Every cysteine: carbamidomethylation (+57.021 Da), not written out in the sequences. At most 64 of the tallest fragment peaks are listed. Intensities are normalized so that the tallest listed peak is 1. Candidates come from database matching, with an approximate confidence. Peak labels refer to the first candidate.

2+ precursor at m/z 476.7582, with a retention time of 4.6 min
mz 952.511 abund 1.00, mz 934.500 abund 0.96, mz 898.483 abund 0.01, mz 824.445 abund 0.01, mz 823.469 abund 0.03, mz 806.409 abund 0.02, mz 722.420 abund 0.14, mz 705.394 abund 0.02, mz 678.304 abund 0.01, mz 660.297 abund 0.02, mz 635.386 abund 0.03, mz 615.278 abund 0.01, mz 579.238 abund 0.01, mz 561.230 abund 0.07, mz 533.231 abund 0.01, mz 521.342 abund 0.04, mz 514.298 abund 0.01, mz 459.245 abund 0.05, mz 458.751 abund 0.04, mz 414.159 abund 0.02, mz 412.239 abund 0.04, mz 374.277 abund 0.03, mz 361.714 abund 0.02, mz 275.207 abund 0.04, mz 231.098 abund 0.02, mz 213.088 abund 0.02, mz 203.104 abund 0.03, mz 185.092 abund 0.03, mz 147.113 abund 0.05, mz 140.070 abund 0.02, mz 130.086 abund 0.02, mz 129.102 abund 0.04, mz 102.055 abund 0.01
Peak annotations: 147.113 y1; 275.207 y2; 374.277 y3; 521.342 y4; 635.386 y5; 722.420 y6; 361.714 y6^2; 823.469 y7; 412.239 y7^2; 231.098 b2; 579.238 b5; 678.304 b6; 806.409 b7; 129.102 y1-H2O; 130.086 y1-NH3; 705.394 y6-NH3; 213.088 b2-H2O; 414.159 b4-H2O; 561.230 b5-H2O; 660.297 b6-H2O; 102.055 a1; 203.104 a2; 952.511 p
Candidate sequences:
#1 ETSNFVKK [confident, 99%]
Formula: C42H69N11O14
Share of listed intensity explained: 60%
Backbone bonds with an ion: 7 of 7
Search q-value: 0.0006
Stretches of unproven order: none

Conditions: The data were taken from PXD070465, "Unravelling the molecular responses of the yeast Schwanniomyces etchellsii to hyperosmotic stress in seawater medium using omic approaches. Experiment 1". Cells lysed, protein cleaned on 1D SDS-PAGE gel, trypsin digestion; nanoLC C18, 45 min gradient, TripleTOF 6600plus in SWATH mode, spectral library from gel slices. The sample: organism: Schwanniomyces etchellsii; strain: CECT 11406; material: yeast cells. The digestion used trypsin. Instrument = TripleTOF 6600+.